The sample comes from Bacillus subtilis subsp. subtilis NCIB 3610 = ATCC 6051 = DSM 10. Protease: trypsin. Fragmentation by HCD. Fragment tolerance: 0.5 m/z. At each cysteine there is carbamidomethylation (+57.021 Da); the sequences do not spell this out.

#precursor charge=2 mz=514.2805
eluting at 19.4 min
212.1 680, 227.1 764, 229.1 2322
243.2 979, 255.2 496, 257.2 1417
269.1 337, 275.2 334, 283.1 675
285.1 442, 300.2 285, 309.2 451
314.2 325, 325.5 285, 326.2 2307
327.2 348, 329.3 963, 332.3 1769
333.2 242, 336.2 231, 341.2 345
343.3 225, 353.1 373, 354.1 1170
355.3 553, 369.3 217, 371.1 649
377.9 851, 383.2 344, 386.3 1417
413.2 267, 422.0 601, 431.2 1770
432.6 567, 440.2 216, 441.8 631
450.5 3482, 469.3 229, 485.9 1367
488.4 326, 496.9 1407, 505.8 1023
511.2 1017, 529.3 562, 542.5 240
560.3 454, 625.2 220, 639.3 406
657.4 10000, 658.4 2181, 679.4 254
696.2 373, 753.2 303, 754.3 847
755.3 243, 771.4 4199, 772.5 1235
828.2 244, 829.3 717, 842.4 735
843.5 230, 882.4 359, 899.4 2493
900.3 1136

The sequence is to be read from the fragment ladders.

Precursor record: m/z 514.2805 | charge 2+ | neutral mass 1026.546 Da.

y ladder from the C-terminus, baseline water + proton = 19.018:
y2 275.2: +256.2 = tentatively K/Q + K/Q
y3 332.3: +57.1 = G
y4 431.2: +98.9 = V
y5 560.3: +129.1 = E
y6 657.4: +97.1 = P
y7 771.4: +114.0 = N
y8 842.4: +71.0 = A
y9 899.4: +57.0 = G
Spacing between the final y ion and MH+: 128.2 = a gap that may be K/Q, or A + G (this step gives no order)

Series: b; read from: N-terminus; start: a proton (1.007):
b 371.1: +370.1 = residues not identified by this step
b 696.2: +325.1 = residues not identified by this step
b 753.2: +57.0 = G
From the final b ion to the full peptide (MH+, water subtracted): 256.3 = tentatively K/Q + K/Q

Putting the steps together: [128.2 Da]GANPEVG[256.2 Da]. This is not a full sequence.

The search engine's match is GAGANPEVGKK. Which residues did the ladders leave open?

- GA: calculated 128.059, observed 128.2
- KK: calculated 256.190, observed 256.2
Its calculated mass is 1026.546 Da, and the precursor gives 1026.546.

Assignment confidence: secure
Fragment annotation: 229.1 (a4), 257.2 (b4 or y2-H2O), 275.2 (y2), 314.2 (y3-H2O), 329.3 (y6 2+), 332.3 (y3), 353.1 (b5-H2O), 354.1 (b5-NH3), 371.1 (b5), 386.3 (y7 2+), 431.2 (y4), 440.2 (a6), 450.5 (y9 2+), 485.9 (y10 2+), 560.3 (y5), 639.3 (y6-H2O), 657.4 (y6), 658.4 (y6 M+1), 696.2 (b8), 753.2 (b9), 754.3 (y7-NH3), 755.3 (y7-NH3 M+1), 771.4 (y7), 772.5 (y7 M+1), 842.4 (y8), 843.5 (y8 M+1), 882.4 (y9-NH3), 899.4 (y9), 900.3 (y9 M+1)